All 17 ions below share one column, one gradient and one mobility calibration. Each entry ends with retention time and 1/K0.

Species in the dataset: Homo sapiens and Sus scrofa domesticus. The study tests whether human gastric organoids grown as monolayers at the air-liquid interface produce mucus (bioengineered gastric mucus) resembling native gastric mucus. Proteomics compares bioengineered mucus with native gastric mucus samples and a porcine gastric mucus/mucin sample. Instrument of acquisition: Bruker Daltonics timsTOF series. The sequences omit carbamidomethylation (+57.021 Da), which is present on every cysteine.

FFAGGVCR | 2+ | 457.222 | 20.0 min | 0.769
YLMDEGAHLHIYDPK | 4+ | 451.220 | 36.8 min | 0.759
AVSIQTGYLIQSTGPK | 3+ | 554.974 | 37.5 min | 0.809
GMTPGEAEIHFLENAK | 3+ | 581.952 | 43.8 min | 0.781
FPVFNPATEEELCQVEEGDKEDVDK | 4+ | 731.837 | 50.5 min | 0.893
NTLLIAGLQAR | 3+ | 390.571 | 37.8 min | 0.735
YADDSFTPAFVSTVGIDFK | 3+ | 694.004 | 59.5 min | 0.942
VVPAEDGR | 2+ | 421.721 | 5.5 min | 0.758
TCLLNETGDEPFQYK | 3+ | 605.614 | 39.0 min | 0.824
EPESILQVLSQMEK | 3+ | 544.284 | 63.8 min | 0.810
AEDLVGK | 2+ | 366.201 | 7.2 min | 0.710
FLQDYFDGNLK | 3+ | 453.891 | 42.2 min | 0.722
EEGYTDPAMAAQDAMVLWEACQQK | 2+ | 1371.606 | 61.1 min | 1.307
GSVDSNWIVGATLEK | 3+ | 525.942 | 43.1 min | 0.777
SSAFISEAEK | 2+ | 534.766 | 18.2 min | 0.810
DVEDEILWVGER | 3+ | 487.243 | 47.1 min | 0.752
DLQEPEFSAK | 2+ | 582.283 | 23.9 min | 0.849